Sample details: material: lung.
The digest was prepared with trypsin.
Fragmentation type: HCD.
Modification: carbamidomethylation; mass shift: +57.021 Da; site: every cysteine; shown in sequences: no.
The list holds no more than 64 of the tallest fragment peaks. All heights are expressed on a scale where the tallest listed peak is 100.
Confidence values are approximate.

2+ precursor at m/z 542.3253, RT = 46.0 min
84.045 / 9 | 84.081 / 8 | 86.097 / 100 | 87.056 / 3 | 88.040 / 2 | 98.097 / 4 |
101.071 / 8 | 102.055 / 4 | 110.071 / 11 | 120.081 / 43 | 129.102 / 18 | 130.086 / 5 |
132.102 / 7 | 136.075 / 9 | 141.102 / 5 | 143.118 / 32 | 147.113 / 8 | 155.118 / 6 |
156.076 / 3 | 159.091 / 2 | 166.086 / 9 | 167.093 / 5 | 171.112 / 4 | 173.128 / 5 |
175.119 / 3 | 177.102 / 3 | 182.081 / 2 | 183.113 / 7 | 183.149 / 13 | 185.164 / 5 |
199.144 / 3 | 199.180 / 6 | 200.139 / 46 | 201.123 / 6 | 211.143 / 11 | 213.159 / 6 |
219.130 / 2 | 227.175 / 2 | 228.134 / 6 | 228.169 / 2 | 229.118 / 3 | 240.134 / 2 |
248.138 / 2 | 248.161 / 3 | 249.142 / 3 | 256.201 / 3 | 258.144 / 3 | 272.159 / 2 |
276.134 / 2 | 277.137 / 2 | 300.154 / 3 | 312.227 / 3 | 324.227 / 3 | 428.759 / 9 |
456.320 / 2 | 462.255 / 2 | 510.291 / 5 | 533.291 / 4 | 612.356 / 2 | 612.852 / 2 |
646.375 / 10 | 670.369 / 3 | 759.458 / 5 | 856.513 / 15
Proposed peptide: NIPLLADVTK
Estimated confidence: 0.99
Other possibilities: none close
Mods: none; Molecular formula: C49H86N12O15; Calculated mass: 1082.6336 Da; Neutral mass: 1082.636 Da; Cleavage: one end was not made by the enzyme; Order not shown by the fragments: N1-I2, D7-V8
Ions assigned: 84.081: imm. K-NH3, 86.097: imm. L/I, 87.056: a(1), 88.040: imm. D, 129.102: y(1)-H2O, 130.086: y(1)-NH3, 147.113: y(1), 173.128: int VT-CO, 183.113: int VT-H2O, 183.149: int IP-CO, 199.180: int LL-CO, 200.139: a(2), 201.123: int VT, 211.143: int IP, 227.175: int LL, 228.134: b(2), 248.161: y(2), 258.144: y(5)-H2O++, 300.154: int LAD, 324.227: int IPL, 428.759: y(8)++, 462.255: y(4), 510.291: int PLLAD, 533.291: y(5), 646.375: y(6), 759.458: y(7), 856.513: y(8)